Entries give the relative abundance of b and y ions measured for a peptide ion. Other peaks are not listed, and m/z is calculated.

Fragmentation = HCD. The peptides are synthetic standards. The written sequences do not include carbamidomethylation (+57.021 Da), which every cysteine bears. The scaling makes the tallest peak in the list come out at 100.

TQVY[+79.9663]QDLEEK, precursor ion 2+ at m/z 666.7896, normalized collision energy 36
147.113 28 y1
230.114 100 b2
276.155 25 y2
329.182 11 b3
405.198 21 y3
518.282 37 y4
552.236 6 y8 2+
572.212 6 b4
616.266 2 y9 2+
633.309 29 y5
761.368 21 y6
815.297 2 b6
1004.397 56 y7
1103.466 59 y8

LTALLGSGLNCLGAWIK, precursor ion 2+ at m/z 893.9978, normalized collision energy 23
147.113 12 y1
215.139 3 b2
260.197 18 y2
286.176 13 b3
399.260 50 b4
446.276 23 y3
512.344 38 b5
517.313 8 y4
569.366 12 b6
574.335 22 y5
656.398 10 b7
687.419 5 y6
694.871 11 y13 2+
713.419 7 b8
751.413 17 y14 2+
786.932 16 y15 2+
826.503 11 b9
837.456 3 y16 2+
847.449 9 y7
940.546 5 b10
961.492 26 y8
1074.576 13 y9
1100.577 4 b11
1131.598 32 y10
1213.661 7 b12
1218.630 25 y11
1270.682 3 b13
1275.651 100 y12
1341.719 9 b14
1388.735 29 y13
1527.799 4 b15
1640.883 4 b16

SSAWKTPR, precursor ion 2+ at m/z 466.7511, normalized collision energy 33
175.071 20 b2
175.119 51 y1
246.108 7 b3
251.161 3 y4 2+
272.172 27 y2
344.200 29 y5 2+
373.219 55 y3
379.719 28 y6 2+
423.235 26 y7 2+
432.188 6 b4
501.314 100 y4
661.330 2 b6
687.394 56 y5
758.431 28 y6

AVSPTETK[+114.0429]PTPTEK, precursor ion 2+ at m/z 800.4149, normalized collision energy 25
147.113 2 y1
171.113 7 b2
258.145 8 b3
276.155 2 y2
456.245 2 b5
474.256 10 y4
572.796 1 y9 2+
575.304 1 y5
585.288 2 b6
623.320 4 y10 2+
662.841 8 b12 2+
671.846 100 y11 2+
672.356 58 y6
686.336 2 b7
715.362 94 y12 2+
764.896 1 y13 2+
914.494 7 y7
928.473 7 b8
1015.542 10 y8
1126.574 3 b10
1144.584 5 y9
1245.632 3 y10
1324.674 2 b12
1342.685 13 y11
1429.717 6 y12

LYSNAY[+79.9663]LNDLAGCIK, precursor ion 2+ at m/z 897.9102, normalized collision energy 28
147.113 19 y1
260.197 22 y2
277.155 64 b2
364.187 20 b3
420.228 18 y3
477.249 72 y4
548.286 58 y5
661.370 36 y6
759.837 5 y13 2+
776.397 27 y7
792.296 12 b6
890.440 85 y8
1003.524 71 y9
1246.554 40 y10
1247.534 100 b10
1317.591 24 y11
1318.572 69 b11
1518.666 5 y13

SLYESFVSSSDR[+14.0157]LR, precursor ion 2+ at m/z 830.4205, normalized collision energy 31
175.119 45 y1
201.123 38 b2
288.203 6 y2
364.187 28 b3
417.725 4 y7 2+
458.320 100 y3
467.259 5 y8 2+
493.229 17 b4
540.793 11 y9 2+
580.261 15 b5
584.309 87 y10 2+
648.831 13 y11 2+
727.330 12 b6
730.362 59 y12 2+
747.411 4 y6
826.398 13 b7
834.443 20 y7
933.511 6 y8
1080.580 6 y9
1167.612 12 y10
1372.638 5 b12
1485.722 16 b13